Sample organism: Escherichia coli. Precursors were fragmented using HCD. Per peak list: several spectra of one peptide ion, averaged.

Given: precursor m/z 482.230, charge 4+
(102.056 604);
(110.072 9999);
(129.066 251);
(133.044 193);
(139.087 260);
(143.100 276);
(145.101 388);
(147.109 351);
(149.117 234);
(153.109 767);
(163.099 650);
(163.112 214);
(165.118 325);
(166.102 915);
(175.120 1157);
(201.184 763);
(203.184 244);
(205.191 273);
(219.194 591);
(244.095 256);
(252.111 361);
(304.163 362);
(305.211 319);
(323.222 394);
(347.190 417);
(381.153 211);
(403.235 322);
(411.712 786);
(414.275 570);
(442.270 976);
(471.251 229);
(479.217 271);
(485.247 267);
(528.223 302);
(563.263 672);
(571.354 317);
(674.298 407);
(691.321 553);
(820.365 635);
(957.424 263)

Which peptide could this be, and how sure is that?
(+304.21)-HHNEFHEQC(+57.02)VER
Reliability: 0.99

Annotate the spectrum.
175.120 [y1], 304.163 [y2], 403.235 [y3], 563.263 [y4], 691.321 [y5], 820.365 [y6], 957.424 [y7], 479.217 [y7^2], 674.298 [y10^2], 442.270 [b1], 347.190 [b3^2], 411.712 [b4^2], 485.247 [b5^2], 414.275 [a1], 244.095 [internal NE], 252.111 [internal HN], 381.153 [internal HNE], 528.223 [internal HNEF], 102.056 [Imm-E], 110.072 [Imm-H], 133.044 [Imm-C(cam)], 305.211 [cleaved tag]

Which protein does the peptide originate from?
NADPH-dependent 7-cyano-7-deazaguanine reductase (queF, Q46920), residues 224 to 235.

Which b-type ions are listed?
b1, b3, b4 and b5.

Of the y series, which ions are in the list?
y1, y2, y3, y4, y5, y6, y7 and y10.